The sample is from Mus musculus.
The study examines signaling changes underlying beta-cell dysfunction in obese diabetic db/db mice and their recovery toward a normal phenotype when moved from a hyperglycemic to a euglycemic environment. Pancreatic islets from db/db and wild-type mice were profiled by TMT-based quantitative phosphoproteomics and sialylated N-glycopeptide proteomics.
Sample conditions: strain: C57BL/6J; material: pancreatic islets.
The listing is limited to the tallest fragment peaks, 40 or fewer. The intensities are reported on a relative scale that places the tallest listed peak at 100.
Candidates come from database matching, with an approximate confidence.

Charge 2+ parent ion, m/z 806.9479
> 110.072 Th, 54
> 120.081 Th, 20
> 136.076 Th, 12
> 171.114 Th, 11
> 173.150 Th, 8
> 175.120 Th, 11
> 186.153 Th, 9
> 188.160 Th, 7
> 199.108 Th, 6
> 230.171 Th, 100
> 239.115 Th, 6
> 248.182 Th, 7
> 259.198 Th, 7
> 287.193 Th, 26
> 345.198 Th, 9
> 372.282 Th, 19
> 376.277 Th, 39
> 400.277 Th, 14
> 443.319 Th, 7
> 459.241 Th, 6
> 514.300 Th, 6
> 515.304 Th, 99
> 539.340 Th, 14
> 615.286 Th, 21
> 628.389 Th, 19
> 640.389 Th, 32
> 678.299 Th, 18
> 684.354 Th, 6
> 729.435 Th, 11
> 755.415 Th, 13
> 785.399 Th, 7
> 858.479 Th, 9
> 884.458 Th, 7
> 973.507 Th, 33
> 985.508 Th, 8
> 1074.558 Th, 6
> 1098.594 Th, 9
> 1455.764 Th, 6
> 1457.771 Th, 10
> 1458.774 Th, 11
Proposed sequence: (+229.16)-GLN(+0.98)LTEDTYK(+229.16)
Estimated probability: 0.99
Other candidates: nothing close
Precursor error: +3.2 ppm
Bonds covered: 9 of 9
From protein: Galectin-3-binding protein (Lgals3bp, Q07797)
Taxon: Mus musculus
Assigned peaks: y1 at 376.277, y2 at 539.340, y3 at 640.389, y4 at 755.415, y5 at 884.458, y6 at 985.508, y7 at 1098.594, b1 at 287.193, b2 at 400.277, b3 at 515.304, b4 at 628.389, b5 at 729.435, b6 at 858.479, b7 at 973.507, b8 at 1074.558, a1 at 259.198, a2 at 372.282, imm Y at 136.076, tag ion at 230.171